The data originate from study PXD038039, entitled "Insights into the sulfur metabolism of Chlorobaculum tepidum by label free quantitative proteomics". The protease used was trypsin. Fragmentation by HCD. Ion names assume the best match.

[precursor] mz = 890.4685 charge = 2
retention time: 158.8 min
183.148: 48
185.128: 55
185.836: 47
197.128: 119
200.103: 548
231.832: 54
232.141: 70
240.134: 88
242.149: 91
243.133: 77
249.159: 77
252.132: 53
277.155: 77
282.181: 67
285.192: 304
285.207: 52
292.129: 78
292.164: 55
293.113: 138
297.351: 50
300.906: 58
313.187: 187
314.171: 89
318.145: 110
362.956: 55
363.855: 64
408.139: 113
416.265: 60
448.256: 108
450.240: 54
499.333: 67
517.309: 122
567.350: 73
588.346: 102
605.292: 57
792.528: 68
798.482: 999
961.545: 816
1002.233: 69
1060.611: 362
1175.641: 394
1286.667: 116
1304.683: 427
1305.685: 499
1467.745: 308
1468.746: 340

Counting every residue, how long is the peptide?
It contains 17 residues.

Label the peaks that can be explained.
185.13,internal AL
200.10,b3
232.14,y2
242.15,internal GAL
249.16,internal LY-CO
277.16,internal LY
282.18,internal PLA
285.19,a4
293.11,internal YE
313.19,b4
408.14,internal YED
416.27,y4
517.31,y5
567.35,internal PLATAL
588.35,y6
605.29,b6
798.48,y8
961.55,y9
1060.61,y10
1175.64,y11
1286.67,y12-H2O
1304.68,y12
1305.69,y12 iso1
1467.75,y13
1468.75,y13 iso1

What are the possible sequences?
AGALYEDVYPLATALGR
Probability correct: 0.99

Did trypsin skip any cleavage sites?
It has none.

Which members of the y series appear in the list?
y2, y4, y5, y6, y8, y9, y10, y11, y12 and y13.

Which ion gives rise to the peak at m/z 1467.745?
That peak, m/z 1467.745, is y13: the last 13 residues (YEDVYPLATALGR), charge 1+.